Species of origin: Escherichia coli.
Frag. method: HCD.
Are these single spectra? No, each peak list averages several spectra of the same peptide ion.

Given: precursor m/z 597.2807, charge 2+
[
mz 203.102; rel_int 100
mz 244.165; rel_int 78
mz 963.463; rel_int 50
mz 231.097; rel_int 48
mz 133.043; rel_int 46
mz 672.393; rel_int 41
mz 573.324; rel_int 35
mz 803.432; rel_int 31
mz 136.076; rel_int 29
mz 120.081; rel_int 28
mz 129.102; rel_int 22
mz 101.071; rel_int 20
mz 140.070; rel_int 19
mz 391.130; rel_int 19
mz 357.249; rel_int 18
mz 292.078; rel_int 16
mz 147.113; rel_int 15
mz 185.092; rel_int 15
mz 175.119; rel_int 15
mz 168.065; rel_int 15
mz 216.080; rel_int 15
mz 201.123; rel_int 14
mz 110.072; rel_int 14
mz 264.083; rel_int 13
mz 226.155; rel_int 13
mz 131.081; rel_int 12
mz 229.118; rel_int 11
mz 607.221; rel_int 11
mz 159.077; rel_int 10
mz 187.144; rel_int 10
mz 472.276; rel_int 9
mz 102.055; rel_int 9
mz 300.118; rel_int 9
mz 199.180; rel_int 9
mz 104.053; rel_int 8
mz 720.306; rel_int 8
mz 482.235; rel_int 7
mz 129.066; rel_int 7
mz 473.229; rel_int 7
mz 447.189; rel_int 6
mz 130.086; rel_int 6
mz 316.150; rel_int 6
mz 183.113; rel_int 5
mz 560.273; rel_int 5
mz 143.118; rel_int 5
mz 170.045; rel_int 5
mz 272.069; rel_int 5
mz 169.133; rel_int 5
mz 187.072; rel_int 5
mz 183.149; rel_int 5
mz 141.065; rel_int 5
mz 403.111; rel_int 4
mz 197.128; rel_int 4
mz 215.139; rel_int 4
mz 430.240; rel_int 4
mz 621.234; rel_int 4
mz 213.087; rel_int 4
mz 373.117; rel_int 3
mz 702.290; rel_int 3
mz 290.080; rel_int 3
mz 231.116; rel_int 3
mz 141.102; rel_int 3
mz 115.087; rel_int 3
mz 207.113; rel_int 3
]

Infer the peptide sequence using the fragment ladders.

In neutral form, the 2+ precursor at m/z 597.2807 has a mass of 1192.547 Da.

With water plus a proton (19.018) as the starting point, the y ladder from the C-terminus reads:
y1 147.113: +128.095 = K
y2 244.165: +97.052 = P
y3 357.249: +113.084 = L/I
y4 472.276: +115.027 = D
y5 573.324: +101.048 = T
y6 672.393: +99.069 = V
y7 803.432: +131.039 = M
y 963.463: +160.031 = a gap that could be C + G
Gap between the last y ion and the whole peptide (MH+): 230.09 = a gap that could be E + T, or M + V

b series, read from the N-terminus, starting from a proton (1.007):
b2 231.097: +230.090 = a gap that could be E + T, or M + V
b 391.130: +160.033 = a gap that could be C + G
b 621.234: +230.104 = a gap that could be E + T, or M + V

The steps fix {230.090}{160.033}MVTDLPK, where a mass stands for residues that they leave open. Mass does not tell L from I, so L stands for either.

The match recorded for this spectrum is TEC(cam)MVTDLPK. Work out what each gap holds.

The gap of 230.090 is TE, calculated 230.090.
The gap of 160.033 is C(cam), calculated 160.031.
Peptide mass: 1192.547 Da (calculated).

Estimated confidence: confident, 99%
Labelled peaks: 203.102 is a2, 244.165 is y2, 963.463 is y8, 231.097 is b2, 133.043 is immonium C(cam), 672.393 is y6, 573.324 is y5, 803.432 is y7, 129.102 is y1-H2O, 391.130 is b3, 357.249 is y3, 292.078 is internal C(cam)M, 147.113 is y1, 201.123 is internal VT, 264.083 is internal C(cam)M-CO, 226.155 is y2-H2O, 229.118 is internal DL, 472.276 is y4, 102.055 is immonium E, 104.053 is immonium M, 482.235 is y8++, 473.229 is y8-H2O++, 447.189 is internal MVTD, 130.086 is y1-NH3, 316.150 is internal VTD, 183.113 is internal VT-H2O, 272.069 is internal EC(cam)-H2O, 621.234 is b5, 213.087 is b2-H2O, 373.117 is b3-H2O, 290.080 is internal EC(cam), 231.116 is internal MV